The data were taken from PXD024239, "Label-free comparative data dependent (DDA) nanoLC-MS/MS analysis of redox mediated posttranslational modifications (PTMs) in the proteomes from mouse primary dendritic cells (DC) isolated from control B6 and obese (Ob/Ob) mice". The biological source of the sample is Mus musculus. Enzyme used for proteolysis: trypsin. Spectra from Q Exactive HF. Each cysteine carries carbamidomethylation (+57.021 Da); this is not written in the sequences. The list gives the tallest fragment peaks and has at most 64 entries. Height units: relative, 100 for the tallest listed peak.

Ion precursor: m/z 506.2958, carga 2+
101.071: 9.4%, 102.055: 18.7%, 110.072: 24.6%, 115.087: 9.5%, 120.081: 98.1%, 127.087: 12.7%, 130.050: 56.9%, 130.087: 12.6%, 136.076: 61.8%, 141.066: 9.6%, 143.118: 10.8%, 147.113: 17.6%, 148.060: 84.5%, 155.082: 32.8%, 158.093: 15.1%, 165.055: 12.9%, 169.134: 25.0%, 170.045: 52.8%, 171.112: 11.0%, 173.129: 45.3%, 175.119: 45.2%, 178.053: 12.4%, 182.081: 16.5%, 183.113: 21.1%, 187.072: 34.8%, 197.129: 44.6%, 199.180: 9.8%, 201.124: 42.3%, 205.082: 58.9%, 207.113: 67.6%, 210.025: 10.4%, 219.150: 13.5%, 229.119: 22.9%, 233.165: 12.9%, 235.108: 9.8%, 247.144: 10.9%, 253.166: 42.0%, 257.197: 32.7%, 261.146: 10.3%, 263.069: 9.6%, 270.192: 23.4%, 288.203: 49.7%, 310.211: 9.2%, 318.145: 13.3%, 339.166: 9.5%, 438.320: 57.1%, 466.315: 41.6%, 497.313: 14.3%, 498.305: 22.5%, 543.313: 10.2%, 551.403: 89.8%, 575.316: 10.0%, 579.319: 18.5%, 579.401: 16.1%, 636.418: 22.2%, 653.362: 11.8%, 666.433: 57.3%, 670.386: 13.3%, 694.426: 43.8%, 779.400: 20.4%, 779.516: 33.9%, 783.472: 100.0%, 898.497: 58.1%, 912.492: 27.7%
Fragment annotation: Imm-E (102.055), y1-H2O (130.050), y1 (148.060), y2-H2O (187.072), a2 (201.124), y2 (205.082), b2 (229.119), internal PVL (310.211), internal LRPV (466.315), b4 (498.305), y6-NH3 (653.362), a6 (666.433), y6 (670.386), b6 (694.426), y7 (783.472), y8 (898.497)
Leading candidate: IDLRPVLGE
Match confidence: 0.99
Mods: none
Molecular formula: C45H78N12O14
Matched intensity: 35%
Bonds covered: 7 of 8
Protein: Cullin-associated NEDD8-dissociated protein 1 (Cand1, Q6ZQ38)
Species: Mus musculus
Observed mass: 1010.577 Da
Specificity: one end was not made by the enzyme
Residues whose order the peaks leave open: P5-V6